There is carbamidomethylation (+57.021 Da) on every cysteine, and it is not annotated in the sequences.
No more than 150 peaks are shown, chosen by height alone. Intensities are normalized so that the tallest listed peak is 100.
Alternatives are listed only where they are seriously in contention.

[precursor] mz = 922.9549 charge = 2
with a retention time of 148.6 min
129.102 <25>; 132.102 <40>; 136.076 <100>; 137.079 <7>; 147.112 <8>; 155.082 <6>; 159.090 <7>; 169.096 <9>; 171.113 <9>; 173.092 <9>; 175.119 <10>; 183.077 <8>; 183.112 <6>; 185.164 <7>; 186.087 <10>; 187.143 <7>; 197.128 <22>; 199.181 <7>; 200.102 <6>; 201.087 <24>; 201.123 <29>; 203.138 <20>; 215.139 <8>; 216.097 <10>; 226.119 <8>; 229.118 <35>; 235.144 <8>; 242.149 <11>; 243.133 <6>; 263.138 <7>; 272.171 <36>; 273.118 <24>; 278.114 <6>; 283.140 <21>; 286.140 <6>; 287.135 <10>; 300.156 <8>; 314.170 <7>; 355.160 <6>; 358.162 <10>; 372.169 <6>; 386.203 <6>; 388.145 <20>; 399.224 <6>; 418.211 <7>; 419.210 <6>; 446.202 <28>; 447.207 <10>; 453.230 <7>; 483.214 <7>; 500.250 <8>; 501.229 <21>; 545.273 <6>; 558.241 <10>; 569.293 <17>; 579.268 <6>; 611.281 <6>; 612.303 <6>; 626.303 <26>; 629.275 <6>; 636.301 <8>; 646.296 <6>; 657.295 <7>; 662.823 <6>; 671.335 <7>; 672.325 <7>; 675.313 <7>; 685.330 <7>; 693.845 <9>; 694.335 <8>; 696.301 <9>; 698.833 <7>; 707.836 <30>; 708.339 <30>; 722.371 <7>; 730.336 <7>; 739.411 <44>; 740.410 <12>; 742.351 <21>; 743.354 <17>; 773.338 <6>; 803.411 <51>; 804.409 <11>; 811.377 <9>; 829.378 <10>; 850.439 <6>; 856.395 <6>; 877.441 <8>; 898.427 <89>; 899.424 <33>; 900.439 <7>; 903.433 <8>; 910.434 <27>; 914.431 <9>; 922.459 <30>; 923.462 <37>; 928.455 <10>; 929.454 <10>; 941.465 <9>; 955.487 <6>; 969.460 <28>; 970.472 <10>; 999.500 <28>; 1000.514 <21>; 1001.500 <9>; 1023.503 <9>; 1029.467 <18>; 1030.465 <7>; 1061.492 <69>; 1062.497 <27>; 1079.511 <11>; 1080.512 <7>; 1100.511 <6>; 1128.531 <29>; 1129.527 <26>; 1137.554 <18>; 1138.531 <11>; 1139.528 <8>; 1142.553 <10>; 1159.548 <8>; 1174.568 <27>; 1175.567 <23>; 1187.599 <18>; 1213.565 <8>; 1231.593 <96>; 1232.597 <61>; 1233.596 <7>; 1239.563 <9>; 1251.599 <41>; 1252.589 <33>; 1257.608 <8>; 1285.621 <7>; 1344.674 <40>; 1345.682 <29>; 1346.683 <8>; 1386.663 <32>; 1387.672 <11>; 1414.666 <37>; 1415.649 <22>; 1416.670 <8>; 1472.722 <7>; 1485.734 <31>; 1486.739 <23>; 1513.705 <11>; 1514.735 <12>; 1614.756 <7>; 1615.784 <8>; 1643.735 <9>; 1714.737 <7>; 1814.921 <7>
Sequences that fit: unassigned
Measured neutral mass: 1843.895 Da

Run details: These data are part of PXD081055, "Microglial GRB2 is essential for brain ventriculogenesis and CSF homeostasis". Sample: Mus musculus. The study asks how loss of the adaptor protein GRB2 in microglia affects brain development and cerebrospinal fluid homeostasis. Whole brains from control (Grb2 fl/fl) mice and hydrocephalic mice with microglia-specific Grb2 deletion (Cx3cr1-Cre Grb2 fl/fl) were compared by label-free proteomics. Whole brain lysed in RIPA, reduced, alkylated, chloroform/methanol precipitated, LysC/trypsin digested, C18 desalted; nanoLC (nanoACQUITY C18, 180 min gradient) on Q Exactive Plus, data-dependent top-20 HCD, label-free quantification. Sample details: material: whole brain; genotype: wild type (Grb2 fl/fl control). Protein digestion was performed with trypsin. Instrument: Q Exactive Plus (fragmentation by HCD).